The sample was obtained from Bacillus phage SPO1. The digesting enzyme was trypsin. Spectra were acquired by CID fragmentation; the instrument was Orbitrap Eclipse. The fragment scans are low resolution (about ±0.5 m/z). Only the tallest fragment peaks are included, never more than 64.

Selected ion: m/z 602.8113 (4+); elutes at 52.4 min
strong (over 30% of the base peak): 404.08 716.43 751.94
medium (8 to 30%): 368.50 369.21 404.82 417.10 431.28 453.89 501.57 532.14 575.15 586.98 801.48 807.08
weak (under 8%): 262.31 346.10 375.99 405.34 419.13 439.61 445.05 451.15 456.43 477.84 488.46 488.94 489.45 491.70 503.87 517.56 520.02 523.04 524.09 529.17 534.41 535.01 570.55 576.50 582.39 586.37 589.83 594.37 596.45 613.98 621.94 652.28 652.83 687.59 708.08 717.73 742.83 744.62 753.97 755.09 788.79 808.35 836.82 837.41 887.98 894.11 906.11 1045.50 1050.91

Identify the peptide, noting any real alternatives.
(+304.21)-AM(+15.99)VNAVAGANEGDHHYK(+304.21) (prob. 99%)

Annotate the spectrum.
b4++ 368.50
b5++ 404.08
y1 451.15
b6++ 453.89
y11+++ 501.57
b2 523.04
y8++ 652.28
y10++ 716.43
y11++ 751.94
y12++ 801.48
b5 807.08
y13++ 836.82

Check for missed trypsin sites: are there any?
Zero missed sites.